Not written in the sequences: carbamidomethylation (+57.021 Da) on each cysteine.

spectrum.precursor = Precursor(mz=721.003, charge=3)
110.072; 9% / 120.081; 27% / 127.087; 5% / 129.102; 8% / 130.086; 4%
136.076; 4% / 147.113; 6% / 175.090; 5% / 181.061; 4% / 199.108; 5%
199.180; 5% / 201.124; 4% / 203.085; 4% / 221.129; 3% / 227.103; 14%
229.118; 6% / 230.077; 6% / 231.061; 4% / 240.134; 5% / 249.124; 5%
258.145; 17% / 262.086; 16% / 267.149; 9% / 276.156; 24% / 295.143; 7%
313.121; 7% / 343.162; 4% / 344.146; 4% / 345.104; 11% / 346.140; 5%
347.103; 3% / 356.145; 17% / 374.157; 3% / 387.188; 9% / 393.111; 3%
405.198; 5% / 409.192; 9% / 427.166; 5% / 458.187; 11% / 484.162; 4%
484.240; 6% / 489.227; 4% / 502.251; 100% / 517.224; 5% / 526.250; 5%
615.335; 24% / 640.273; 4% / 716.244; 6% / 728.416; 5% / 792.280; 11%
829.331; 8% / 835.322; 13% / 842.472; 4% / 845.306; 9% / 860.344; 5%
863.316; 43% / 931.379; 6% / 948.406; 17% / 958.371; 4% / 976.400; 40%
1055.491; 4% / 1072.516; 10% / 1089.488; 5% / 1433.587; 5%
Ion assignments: {"147.113": "y1+ +K", "276.156": "y2+ +E", "405.198": "y3+ +E", "502.251": "y4+ +P", "615.335": "y5+ +L", "728.416": "y6+ +L", "1072.516": "y9+ +DDN", "249.124": "b2+ +FT", "517.224": "b4+ +MH", "792.280": "b6+ +CD", "863.316": "b7+ +A", "976.400": "b8+ +L", "1089.488": "b9+ +I", "1433.587": "b12+ +DDN", "129.102": "y1-H2O+", "130.086": "y1-NH3+", "258.145": "y2-H2O+", "387.188": "y3-H2O+", "484.240": "y4-H2O+", "1055.491": "y9-NH3+", "845.306": "b7-H2O+", "221.129": "a2+", "489.227": "a4+", "835.322": "a7+", "948.406": "a8+", "199.108": "int PE-CO", "201.124": "int ID-CO", "227.103": "int PE", "229.118": "int ID", "230.077": "int DN", "231.061": "int DD", "343.162": "int DNL", "344.146": "int IDD", "345.104": "int DDN", "347.103": "int CDA", "356.145": "int PEE", "458.187": "int IDDN", "484.162": "int HCDA", "110.072": "immonium H", "120.081": "immonium F"}
ID: FTMHCDALIDDNLLPEEK [secure]
Modified residues: only the fixed ones; Formula: C93H145N23O32S2; Theoretical neutral mass: 2159.9867 Da; Bonds covered: 12 of 17; Residues whose order the peaks leave open: F1-T2, M3-H4, C5-D6, D10-N12

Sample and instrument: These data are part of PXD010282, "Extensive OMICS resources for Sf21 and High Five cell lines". The study's record names Spodoptera frugiperda and Trichoplusia ni. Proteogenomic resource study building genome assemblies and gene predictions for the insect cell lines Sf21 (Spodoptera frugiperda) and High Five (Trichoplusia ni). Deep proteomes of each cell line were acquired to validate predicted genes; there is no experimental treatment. Recorded for this sample: strain: Sf21; material: cells; extract: tryptic peptides, high pH reversed-phase prefractionated; method: MaxQuant Andromeda peak list, HCD FTMS. Protein digestion was performed with trypsin. Where isotope peaks gave a fragment's charge, it was converted to its singly charged m/z.